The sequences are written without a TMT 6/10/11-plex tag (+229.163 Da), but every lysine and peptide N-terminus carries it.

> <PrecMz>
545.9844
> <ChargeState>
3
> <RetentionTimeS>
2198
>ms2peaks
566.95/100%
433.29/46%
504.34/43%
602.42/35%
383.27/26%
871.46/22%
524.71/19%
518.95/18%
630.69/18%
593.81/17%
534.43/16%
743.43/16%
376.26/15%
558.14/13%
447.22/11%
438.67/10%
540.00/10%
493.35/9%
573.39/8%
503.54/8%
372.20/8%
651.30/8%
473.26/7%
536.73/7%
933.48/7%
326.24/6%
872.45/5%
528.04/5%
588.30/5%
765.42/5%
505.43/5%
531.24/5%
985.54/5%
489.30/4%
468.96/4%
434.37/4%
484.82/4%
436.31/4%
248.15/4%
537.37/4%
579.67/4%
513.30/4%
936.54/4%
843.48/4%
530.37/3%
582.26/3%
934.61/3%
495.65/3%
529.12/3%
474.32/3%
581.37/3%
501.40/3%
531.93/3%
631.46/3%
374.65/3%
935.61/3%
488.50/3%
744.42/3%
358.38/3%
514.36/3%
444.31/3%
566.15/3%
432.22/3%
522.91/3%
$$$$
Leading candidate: LTWLQNM[+15.9949]AGK (very strong, 99%)
Mods: oxidation on M7 | Theoretical neutral mass: 1634.9220 Da | Mass error: +5.7 ppm | Matched intensity: 65% | Order not fixed by the main ion series: L1-T2
Peak annotations: 376.26 (y(1)); 383.27 (y(5)++); 433.29 (y(2)); 434.37 (y(2) isotope); 436.31 (b(5)++); 444.31 (b(2)); 447.22 (y(6)++); 493.35 (b(6)++); 503.54 (y(7)++); 504.34 (y(3)); 505.43 (y(3) isotope); 540.00 (parent-H2O+++); 566.95 (b(7)++); 593.81 (b(8)-H2O++ or b(8)-NH3++); 602.42 (a(3) or b(8)++); 630.69 (b(9)++); 651.30 (y(4)); 743.43 (b(4)); 744.42 (b(4) isotope); 765.42 (y(5)); 871.46 (b(5)); 872.45 (b(5) isotope); 985.54 (b(6))

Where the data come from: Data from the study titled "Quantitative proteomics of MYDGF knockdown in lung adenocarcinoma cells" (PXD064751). The sample was taken from Homo sapiens. Digest: trypsin. Measured on Orbitrap Fusion Lumos (CID). Low-resolution MS/MS; allow 0.5 m/z on fragment masses.